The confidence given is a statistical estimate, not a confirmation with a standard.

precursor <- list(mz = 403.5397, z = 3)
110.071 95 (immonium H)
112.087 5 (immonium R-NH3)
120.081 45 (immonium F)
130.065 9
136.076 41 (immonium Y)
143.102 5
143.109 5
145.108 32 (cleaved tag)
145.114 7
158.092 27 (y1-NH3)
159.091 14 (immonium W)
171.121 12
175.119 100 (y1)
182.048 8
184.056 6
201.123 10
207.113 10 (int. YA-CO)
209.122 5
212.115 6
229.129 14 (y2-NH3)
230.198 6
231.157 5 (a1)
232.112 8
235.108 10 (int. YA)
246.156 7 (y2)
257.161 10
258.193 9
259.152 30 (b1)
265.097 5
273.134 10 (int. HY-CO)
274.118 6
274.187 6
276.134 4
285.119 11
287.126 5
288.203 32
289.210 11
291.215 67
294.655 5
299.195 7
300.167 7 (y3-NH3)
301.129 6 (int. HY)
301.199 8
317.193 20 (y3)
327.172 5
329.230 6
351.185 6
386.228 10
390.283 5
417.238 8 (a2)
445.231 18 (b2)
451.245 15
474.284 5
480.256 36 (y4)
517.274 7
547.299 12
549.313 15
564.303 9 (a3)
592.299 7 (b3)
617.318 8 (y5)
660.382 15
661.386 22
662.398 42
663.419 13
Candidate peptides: {"[+144.1021]-NWFHYAAR": "very strong, 99%"}
Theoretical neutral mass: 1207.6009 Da | Source protein: Nonsense-mediated mRNA decay factor SMG9 (Smg9, Q9DB90) | Residues: 494-501

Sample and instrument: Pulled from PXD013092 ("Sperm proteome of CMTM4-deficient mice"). The sample originates from Mus musculus. Sample details: material: sperm; itraq mix: Cmtm4 knockout and wild type. The protein sample was treated with trypsin for digestion. Note that the instrument was Q Exactive.